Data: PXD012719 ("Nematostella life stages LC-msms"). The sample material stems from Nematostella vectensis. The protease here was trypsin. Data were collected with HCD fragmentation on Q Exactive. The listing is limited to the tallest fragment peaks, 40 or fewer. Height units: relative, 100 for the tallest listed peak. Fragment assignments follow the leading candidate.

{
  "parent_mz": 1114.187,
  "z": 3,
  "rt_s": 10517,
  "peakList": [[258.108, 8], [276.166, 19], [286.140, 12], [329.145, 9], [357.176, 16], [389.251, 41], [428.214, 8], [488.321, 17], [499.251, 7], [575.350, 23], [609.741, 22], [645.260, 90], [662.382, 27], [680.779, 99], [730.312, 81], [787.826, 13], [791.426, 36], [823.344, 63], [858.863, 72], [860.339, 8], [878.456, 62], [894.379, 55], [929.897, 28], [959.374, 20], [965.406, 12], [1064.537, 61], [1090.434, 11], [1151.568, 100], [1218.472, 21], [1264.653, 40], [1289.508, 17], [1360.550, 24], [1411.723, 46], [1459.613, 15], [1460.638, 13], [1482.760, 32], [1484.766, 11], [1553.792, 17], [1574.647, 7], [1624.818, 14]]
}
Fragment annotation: 276.166: y2 | 389.251: y3 | 488.321: y4 | 575.350: y5 | 662.382: y6 | 791.426: y7 | 878.456: y8 | 1064.537: y9 | 1151.568: y10 | 1264.653: y11 | 1411.723: y12 | 1482.760: y13 | 1553.792: y14 | 1624.818: y15 | 959.374: b8 | 1218.472: b10 | 1289.508: b11 | 1360.550: b12 | 1459.613: b13 | 1574.647: b14 | 258.108: internal DAA | 286.140: internal AVD | 329.145: internal DAAA | 357.176: internal AAVD
Suggested sequence: PVEC(+57.02)TQDEMQAAVDAAAAAFLSWSESSVLTR
Estimated confidence: 40%
Alternative assignments: VPEC(+57.02)TQDEMQAAVDAAAAAFLSWSESSVLTR (35%)
The peaks leave doubt about the order of one residue pair.